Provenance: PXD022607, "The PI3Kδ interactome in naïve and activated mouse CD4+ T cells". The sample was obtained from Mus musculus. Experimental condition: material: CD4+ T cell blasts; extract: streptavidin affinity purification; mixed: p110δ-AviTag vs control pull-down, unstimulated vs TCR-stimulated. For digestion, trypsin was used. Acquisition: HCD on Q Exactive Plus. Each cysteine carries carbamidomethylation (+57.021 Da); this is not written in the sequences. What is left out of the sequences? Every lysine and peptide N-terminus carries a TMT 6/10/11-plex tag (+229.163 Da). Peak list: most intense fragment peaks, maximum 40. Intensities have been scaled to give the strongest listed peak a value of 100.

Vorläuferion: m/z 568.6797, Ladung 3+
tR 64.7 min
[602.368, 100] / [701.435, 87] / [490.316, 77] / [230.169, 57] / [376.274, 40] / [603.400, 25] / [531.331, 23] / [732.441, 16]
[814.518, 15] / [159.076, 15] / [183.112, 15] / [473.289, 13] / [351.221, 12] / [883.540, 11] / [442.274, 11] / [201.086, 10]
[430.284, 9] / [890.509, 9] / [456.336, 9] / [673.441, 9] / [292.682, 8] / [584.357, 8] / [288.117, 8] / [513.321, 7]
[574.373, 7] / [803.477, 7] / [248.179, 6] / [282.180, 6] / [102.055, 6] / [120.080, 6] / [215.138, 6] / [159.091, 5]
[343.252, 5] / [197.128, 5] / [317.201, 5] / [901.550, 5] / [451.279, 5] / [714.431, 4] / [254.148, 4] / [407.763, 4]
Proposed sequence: SLTAVLSAELNK 99%
Modified residues: only the fixed ones; Formula: C70[13C]8H136N16[15N]2O23; Precursor error: -3.6 ppm; Intensity explained: 86%; Bond coverage: 11 of 11; Protein match: Reticulon-4 (Rtn4, Q99P72); Protein's organism: Mus musculus; Order not shown by the fragments: none
Peak annotations:
102.055	imm E
159.076	int. SA
197.128	int. LT-H2O
201.086	int. AE
215.138	int. LT
230.169	intact tag
288.117	int. SAE
317.201	b1
376.274	y1
430.284	b2
473.289	y2-NH3
490.316	y2
513.321	b3-H2O
531.331	b3
574.373	a4
584.357	b4-H2O
602.368	b4
603.400	y3
673.441	a5
701.435	b5
714.431	y4-H2O
732.441	y4
803.477	y5
814.518	b6
883.540	b7-H2O
890.509	y6
901.550	b7